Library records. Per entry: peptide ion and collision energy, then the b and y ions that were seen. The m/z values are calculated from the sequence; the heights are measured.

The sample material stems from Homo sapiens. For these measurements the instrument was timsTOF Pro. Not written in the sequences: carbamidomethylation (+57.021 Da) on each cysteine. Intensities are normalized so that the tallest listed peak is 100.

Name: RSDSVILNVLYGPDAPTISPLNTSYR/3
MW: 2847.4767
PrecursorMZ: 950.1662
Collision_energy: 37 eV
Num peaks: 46
359.167 35 b3
425.214 33 y3
425.725 34 y7^2
446.199 27 b4
469.241 60 y8^2
492.777 86 b9^2
525.783 26 y9^2
526.262 17 y4
545.268 23 b5
549.319 82 b10^2
624.833 49 y11^2
630.851 27 b11^2
658.352 36 b6
659.362 32 b12^2
660.351 58 y12^2
753.389 36 y6
765.402 65 b14^2
766.391 100 y14^2
771.436 52 b7
794.902 53 y15^2
800.920 68 b15^2
850.442 58 y7
876.434 51 y16^2
885.479 24 b8
899.970 31 b17^2
932.976 36 y17^2
937.474 77 y8
956.512 43 b18^2
984.547 67 b9
1000.028 32 b19^2
1039.531 35 y19^2
1050.558 28 y9
1096.073 12 y20^2
1097.631 39 b10
1151.605 21 y10
1152.615 13 y21^2
1162.118 22 b22^2
1248.658 46 y11
1260.695 43 b11
1317.716 22 b12
1319.695 14 y12
1434.722 20 y13
1529.796 20 b14
1531.775 27 y14
1588.797 34 y15
1600.833 25 b15

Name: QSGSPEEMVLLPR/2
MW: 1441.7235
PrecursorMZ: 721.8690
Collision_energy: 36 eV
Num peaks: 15
272.172 44 y2
360.151 49 b4
385.256 30 y3
498.340 55 y4
586.247 26 b6
597.408 26 y5
728.449 64 y6
846.330 36 b8
857.491 28 y7
945.398 36 b9
986.534 73 y8
1083.587 100 y9
1170.619 29 y10
1227.640 20 y11
1314.672 25 y12

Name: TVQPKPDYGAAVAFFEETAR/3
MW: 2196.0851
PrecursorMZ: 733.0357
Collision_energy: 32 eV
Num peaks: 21
329.182 55 b3
347.204 32 y3
450.217 45 y7^2
493.751 75 b9^2
529.269 68 b10^2
564.788 82 b11^2
605.289 51 y5
606.306 51 y11^2
614.322 74 b12^2
752.357 100 y6
766.409 65 b7
899.426 42 y7
929.473 71 b8
934.963 93 y17^2
970.463 55 y8
986.494 75 b9
1057.531 16 b10
1069.531 55 y9
1128.568 15 b11
1227.637 52 b12
1298.674 32 b13

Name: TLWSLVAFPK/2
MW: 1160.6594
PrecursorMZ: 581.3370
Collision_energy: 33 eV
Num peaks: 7
244.166 46 y2
391.234 49 y3
462.271 86 y4
561.340 57 y5
674.424 68 y6
761.456 71 y7
947.535 100 y8

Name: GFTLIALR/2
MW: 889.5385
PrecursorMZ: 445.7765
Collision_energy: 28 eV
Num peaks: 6
288.203 56 y2
306.145 55 b3
359.240 64 y3
472.324 78 y4
585.408 100 y5
686.456 42 y6